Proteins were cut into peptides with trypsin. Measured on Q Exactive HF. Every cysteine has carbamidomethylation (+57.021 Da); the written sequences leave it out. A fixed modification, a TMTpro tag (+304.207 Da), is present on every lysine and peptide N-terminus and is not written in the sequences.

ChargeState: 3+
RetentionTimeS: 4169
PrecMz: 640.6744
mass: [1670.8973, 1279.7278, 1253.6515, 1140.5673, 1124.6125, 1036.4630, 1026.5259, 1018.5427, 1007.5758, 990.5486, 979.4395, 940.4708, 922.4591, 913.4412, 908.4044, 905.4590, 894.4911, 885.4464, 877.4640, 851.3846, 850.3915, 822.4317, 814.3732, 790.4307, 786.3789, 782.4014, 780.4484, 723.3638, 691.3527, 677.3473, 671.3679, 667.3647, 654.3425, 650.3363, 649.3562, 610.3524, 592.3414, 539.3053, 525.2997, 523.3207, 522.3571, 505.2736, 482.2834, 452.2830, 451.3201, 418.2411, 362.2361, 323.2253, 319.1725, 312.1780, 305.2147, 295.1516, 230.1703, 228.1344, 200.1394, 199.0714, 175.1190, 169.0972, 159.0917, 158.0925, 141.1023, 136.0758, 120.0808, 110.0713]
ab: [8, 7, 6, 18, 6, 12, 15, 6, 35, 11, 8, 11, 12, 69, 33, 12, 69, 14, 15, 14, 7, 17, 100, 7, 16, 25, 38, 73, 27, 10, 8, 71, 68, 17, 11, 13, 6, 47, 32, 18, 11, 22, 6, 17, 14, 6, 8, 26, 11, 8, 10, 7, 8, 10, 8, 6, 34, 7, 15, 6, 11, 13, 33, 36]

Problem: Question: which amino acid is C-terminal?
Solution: Arginine (R).

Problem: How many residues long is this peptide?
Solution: Length: 14 residues.

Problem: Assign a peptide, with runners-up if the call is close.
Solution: GYECVLNIQGAVHR - 99%

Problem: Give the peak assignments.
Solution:
y1 175.1190
y2 312.1780
y4 482.2834
y5 539.3053
y6 667.3647
y7 780.4484
y8 894.4911
y9 1007.5758
b1 362.2361
b2 525.2997
b3 654.3425
b4 814.3732
b5 913.4412
b6 1026.5259
b7 1140.5673
b8 1253.6515
y1-NH3 158.0925
y2-NH3 295.1516
y6-NH3 650.3363
y8-NH3 877.4640
y9-NH3 990.5486
a4 786.3789
a5 885.4464
int(LN-CO) 200.1394
int(LN) 228.1344
H immonium 110.0713
Y immonium 136.0758
intact tag 305.2147

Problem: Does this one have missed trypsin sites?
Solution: Zero missed sites.

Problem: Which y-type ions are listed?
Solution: y1, y2, y4, y5, y6, y7, y8 and y9.

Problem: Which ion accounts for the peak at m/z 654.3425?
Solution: Ion: b3. m/z: 654.3425. Corresponds to the first 3 residues (GYE), charge 1+.

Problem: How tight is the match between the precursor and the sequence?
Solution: The theoretical value, m/z 640.6742, yields a relative error of +0.3 ppm.